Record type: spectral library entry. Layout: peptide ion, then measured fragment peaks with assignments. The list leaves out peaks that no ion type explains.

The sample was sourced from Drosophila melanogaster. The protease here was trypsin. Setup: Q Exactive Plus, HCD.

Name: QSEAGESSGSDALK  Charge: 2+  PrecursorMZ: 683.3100
  (101.071, 938) a1+
  (102.055, 1263) E immonium
  (129.102, 676) y1-H2O+
  (130.086, 723) y1-NH3+
  (147.113, 1337) y1+
  (198.087, 821) b2-H2O+
  (199.071, 568) b2-NH3+
  (201.087, 619) internal-EA
  (216.098, 1378) b2+
  (258.108, 510) internal-EAG
  (260.197, 529) y2+
  (327.129, 936) b3-H2O+
  (328.115, 2051) b3-NH3+
  (345.140, 984) b3+
  (398.167, 814) b4-H2O+
  (399.151, 1662) b4-NH3+
  (456.172, 1048) b5-NH3+
  (590.315, 1172) y6+
  (674.304, 9999) precursor-H2O++
  (677.349, 1411) y7+
  (764.377, 4262) y8+
  (893.420, 848) y9+
  (950.442, 5000) y10+
  (1021.480, 2223) y11+
  (1150.521, 1366) y12+
  (1237.550, 701) y13+
Probability correct: 0.99